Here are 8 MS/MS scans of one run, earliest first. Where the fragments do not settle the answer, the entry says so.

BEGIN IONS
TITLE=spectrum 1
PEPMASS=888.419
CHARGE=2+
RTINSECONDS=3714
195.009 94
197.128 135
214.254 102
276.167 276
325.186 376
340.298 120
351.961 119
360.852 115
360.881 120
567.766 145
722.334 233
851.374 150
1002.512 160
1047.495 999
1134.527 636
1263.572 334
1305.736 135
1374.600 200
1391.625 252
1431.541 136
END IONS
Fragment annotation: 197.128 PV internal | 276.167 y2 | 325.186 PVQ internal | 567.766 y10(2+) | 722.334 y6 | 851.374 y7 | 1047.495 y9 | 1134.527 y10 | 1263.572 y11 | 1374.600 y12-NH3 | 1391.625 y12
Interpretation: TSPVQESPVESTEETR
Confidence: 90%
Formula: C72H118N20O32; Bond coverage: 7 of 15; Protein match: DnaK suppressor protein, putative (CT0312, Q8KFL4); Taxon: Chlorobaculum tepidum; Stretches of unproven order: T1-V4, P8-V9, S11-E14, T15-R16

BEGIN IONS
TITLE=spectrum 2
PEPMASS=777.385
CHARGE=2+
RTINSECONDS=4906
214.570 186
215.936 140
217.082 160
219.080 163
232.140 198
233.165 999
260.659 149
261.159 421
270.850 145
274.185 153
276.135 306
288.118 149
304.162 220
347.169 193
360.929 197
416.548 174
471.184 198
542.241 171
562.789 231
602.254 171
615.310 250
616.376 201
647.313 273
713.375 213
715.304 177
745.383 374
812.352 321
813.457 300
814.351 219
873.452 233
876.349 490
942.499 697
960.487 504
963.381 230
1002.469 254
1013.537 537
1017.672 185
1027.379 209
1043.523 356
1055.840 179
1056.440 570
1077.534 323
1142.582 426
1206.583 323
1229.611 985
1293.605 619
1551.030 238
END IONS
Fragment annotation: 233.165 a2 | 261.159 b2 | 288.118 SEA internal | 304.162 y2 | 615.310 y11-CH4SO(2+) | 616.376 y5 | 647.313 y11(2+) | 745.383 p-CH4SO(2+) | 813.457 y7-CH4SO | 942.499 y8-CH4SO | 1013.537 y9-CH4SO | 1077.534 y9 | 1142.582 y10-CH4SO | 1206.583 y10 | 1229.611 y11-CH4SO | 1293.605 y11
Interpretation: FLSEAEM(ox)NALKER
Confidence: 90%
Formula: C66H108N18O23S; Bond coverage: 5 of 12; Protein match: Aspartate--tRNA(Asp/Asn) ligase (aspS, Q8KCT7); Taxon: Chlorobaculum tepidum; Stretches of unproven order: F1-L2, A5-N8, A9-K11, E12-R13
Apparently also in the isolation window: AFGAVM(ox)STGANAGQVR (2+), giving 274.185 y2 | 276.135 b3 | 347.169 b4 | 873.452 y9 | 960.487 y10

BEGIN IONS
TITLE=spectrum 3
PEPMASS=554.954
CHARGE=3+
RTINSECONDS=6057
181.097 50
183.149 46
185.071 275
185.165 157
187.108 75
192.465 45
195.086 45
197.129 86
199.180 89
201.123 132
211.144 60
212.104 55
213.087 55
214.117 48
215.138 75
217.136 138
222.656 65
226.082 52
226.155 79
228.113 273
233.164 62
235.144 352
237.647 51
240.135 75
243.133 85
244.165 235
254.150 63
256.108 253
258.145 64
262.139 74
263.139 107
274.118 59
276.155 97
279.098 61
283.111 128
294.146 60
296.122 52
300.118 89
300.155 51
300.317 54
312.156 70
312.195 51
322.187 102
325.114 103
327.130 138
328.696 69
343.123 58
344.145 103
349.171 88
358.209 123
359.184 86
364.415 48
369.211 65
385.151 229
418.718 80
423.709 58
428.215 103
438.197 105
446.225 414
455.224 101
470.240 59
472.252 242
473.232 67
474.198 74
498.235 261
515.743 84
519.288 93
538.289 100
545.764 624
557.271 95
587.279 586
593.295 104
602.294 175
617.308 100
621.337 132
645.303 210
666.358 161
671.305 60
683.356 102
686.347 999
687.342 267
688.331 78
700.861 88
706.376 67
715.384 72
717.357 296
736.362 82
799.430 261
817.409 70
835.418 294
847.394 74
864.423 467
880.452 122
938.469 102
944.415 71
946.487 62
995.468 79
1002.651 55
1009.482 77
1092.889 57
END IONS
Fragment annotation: 212.104 GGP internal | 226.155 y2-H2O | 228.113 y5-NH3(2+) | 235.144 a2 | 244.165 y2 | 263.139 b2 | 294.146 y6(2+) | 327.130 PND internal | 358.209 y4 | 359.184 b6(2+) | 423.709 b7-H2O(2+) | 455.224 y5-NH3 | 472.252 y5 | 474.198 PNDF internal | 587.279 y6 | 686.347 y7 | 700.861 y13(2+) | 717.357 b6 | 799.430 y8 | 847.394 b7-NH3 | 864.423 b7 | 946.487 y9
Interpretation: YVKPNDFLVDNGGPK
Confidence: 99%
Formula: C76H115N19O23; Bond coverage: 8 of 14; Protein match: Hemagglutinin-related protein (CT0068, Q8KGA0); Taxon: Chlorobaculum tepidum; Stretches of unproven order: Y1-V2, K3-D6, P14-K15

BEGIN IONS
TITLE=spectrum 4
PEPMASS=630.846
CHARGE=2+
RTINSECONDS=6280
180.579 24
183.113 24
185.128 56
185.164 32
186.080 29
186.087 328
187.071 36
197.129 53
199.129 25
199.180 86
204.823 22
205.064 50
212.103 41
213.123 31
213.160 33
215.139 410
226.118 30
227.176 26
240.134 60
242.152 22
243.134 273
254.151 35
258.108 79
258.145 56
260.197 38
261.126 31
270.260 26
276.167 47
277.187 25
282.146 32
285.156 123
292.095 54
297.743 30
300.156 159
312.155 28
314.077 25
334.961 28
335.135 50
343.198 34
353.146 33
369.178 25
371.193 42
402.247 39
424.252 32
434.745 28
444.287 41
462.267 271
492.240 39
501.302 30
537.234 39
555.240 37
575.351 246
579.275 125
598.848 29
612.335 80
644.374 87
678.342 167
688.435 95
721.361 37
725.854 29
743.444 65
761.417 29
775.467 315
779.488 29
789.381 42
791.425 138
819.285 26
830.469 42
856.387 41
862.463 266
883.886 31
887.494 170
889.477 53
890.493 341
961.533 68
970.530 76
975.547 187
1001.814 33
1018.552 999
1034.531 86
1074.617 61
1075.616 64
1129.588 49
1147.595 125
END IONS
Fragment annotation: 187.071 EG internal | 199.180 LI-CO internal | 215.139 a2 | 227.176 LI internal | 243.134 b2 | 258.108 EGA internal | 276.167 y2 | 282.146 b3-H2O | 300.156 b3 | 343.198 a4 | 371.193 b4 | 462.267 y4 | 555.240 b6-H2O | 575.351 y5 | 688.435 y6 | 775.467 y7 | 890.493 y8 | 961.533 y9 | 1018.552 y10 | 1129.588 y11-H2O | 1147.595 y11
Interpretation: LEGADSLISVTR
Confidence: 99%
Formula: C53H93N15O20; Bond coverage: 9 of 11; Protein match: Acylneuraminate cytidylyltransferase (neuA, Q8KDA1); Taxon: Chlorobaculum tepidum; Stretches of unproven order: S9-V10, T11-R12

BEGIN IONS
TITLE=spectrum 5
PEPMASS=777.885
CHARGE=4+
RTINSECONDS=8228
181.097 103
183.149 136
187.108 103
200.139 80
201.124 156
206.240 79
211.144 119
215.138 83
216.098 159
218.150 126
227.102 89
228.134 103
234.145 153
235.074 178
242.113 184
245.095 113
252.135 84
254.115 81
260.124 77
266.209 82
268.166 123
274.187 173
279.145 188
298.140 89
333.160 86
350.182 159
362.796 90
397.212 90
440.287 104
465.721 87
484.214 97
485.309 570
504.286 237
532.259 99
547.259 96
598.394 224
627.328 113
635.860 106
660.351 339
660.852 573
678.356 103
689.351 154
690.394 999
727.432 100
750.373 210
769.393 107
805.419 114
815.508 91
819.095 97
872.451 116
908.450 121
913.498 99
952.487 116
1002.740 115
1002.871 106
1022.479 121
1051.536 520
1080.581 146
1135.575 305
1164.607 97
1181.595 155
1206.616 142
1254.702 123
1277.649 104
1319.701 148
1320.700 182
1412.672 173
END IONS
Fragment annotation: 242.113 b3-H2O | 260.124 b3 | 690.394 y6 | 805.419 y7 | 952.487 y8 | 1051.536 y19(2+) | 1080.581 y9
Interpretation: TASQTSATSTAPAGRPNGWADKFDPTGFLR
Confidence: 60%
Not ruled out: anything else (prob. 40%)

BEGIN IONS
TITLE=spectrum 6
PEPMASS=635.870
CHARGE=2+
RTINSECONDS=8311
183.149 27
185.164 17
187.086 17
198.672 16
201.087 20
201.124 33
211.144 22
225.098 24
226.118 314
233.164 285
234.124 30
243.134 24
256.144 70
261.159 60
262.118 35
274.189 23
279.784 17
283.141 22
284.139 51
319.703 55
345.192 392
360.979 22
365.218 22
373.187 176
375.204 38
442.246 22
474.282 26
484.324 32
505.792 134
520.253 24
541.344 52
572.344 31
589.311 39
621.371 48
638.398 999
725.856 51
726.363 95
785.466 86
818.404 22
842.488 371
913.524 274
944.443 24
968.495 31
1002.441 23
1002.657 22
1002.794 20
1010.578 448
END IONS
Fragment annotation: 183.149 IP-CO internal | 211.144 IP internal | 226.118 PAG internal | 233.164 a2 | 261.159 b2 | 274.189 y2 | 319.703 y6(2+) | 365.218 PGPI internal | 373.187 PAGF internal | 484.324 y4 | 505.792 y10(2+) | 541.344 y5 | 621.371 y6-NH3 | 638.398 y6 | 785.466 y7 | 842.488 y8 | 913.524 y9 | 1010.578 y10
Interpretation: FIPAGFPGPIVR
Confidence: 99%
Formula: C63H95N15O13; Bond coverage: 8 of 11; Protein match: Chlorophyllide reductase subunit Z (bchZ, Q8KAN1); Taxon: Chlorobaculum tepidum; Stretches of unproven order: F1-I2, P9-I10, V11-R12
Apparently also in the isolation window: TAPWPANEAELHDLWR (3+), giving 474.282 y3 | 589.311 y4 | 726.363 y5 | 968.495 y7

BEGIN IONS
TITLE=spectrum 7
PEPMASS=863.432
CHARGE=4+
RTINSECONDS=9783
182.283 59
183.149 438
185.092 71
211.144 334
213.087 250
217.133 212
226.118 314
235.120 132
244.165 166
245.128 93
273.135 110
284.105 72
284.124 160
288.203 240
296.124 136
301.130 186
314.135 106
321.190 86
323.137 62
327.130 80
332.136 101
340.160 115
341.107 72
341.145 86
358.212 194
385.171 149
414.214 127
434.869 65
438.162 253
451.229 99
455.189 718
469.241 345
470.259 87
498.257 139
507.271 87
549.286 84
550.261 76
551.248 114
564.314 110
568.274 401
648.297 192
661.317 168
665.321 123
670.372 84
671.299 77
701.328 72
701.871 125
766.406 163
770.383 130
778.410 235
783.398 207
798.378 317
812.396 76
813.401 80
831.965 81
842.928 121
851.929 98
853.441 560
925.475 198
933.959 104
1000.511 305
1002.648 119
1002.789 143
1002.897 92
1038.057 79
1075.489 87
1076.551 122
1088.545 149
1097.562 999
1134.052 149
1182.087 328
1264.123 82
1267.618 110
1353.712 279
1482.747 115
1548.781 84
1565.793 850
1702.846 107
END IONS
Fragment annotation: 183.149 a2 | 185.092 DP-CO internal | 211.144 b2 | 213.087 DP internal | 217.133 PF-CO internal | 226.118 PQ internal | 235.120 HP internal | 245.128 PF internal | 273.135 YH-CO internal | 284.124 PDA internal | 288.203 y2 | 296.124 PDT-H2O internal | 301.130 YH internal | 314.135 PDT internal | 321.190 b3-H2O | 327.130 NDP internal | 340.160 PQN internal | 341.145 PDAG internal | 358.212 PIF internal | 385.171 PDTA internal | 414.214 LYH internal | 455.189 PQND internal | 469.241 PDAGK internal | 498.257 PDTAL internal | 549.286 y9(2+) | 550.261 b5-H2O | 551.248 b5-NH3 | 564.314 y4 | 568.274 b5 | 648.297 b6-NH3 | 661.317 PDTALY internal | 665.321 b6 | 766.406 y6 | 778.410 b7 | 783.398 y14(2+) | 842.928 y15-H2O(2+) | 851.929 y15(2+) | 853.441 y7 | 925.475 b8 | 1000.511 y8 | 1088.545 b9 | 1097.562 y9 | 1182.087 y21(2+) | 1353.712 y12 | 1548.781 y14-NH3 | 1565.793 y14 | 1702.846 y15
Interpretation: LPQNDPIFYPDTALYHPDAGKPFSTTFELR
Confidence: 99%
Formula: C161H232N38O47; Bond coverage: 15 of 29; Protein match: magnesium chelatase (bchH-1, Q8KB39); Taxon: Chlorobaculum tepidum; Stretches of unproven order: L1-P2, Q3-D5, P10-Y15, P17-D18, A19-K21, F27-E28, L29-R30

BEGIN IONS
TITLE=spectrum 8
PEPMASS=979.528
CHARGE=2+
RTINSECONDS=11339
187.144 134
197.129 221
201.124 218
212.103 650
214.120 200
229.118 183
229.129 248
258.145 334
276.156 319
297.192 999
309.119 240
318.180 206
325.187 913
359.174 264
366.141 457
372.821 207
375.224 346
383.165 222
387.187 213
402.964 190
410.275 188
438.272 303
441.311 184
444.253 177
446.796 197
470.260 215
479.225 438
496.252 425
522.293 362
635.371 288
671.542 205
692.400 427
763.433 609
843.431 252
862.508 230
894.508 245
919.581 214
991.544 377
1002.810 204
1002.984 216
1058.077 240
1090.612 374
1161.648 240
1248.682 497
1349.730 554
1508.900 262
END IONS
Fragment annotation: 201.124 VE-CO internal | 212.103 NP internal | 229.118 VE internal | 258.145 y2-H2O | 276.156 y2 | 309.119 b4-NH3 | 318.180 GLF internal | 325.187 PGGL internal | 366.141 b5-NH3 | 375.224 y3 | 383.165 b5 | 387.187 SAVE internal | 438.272 PGGLL internal | 479.225 b6-NH3 | 496.252 b6 | 522.293 y4 | 635.371 y5 | 692.400 y6 | 763.433 y7 | 862.508 y8 | 991.544 y9 | 1090.612 y10 | 1161.648 y11 | 1248.682 y12 | 1349.730 y13
Interpretation: GNPGGLLTSAVEVAGLFVEK
Confidence: 90%
Formula: C88H144N22O28; Bond coverage: 14 of 19; Protein match: Carboxyl-terminal protease (ctpA-2, Q8KAA8); Taxon: Chlorobaculum tepidum; Stretches of unproven order: G1-G5, E19-K20

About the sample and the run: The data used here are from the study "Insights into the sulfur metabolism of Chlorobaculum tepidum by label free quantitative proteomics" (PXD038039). Organism of origin: Chlorobaculum tepidum TLS. Recorded for this sample: material: whole cell lysate; time: 40 hours post incubation. Peptides were generated by digestion with trypsin. Fragmentation method: HCD.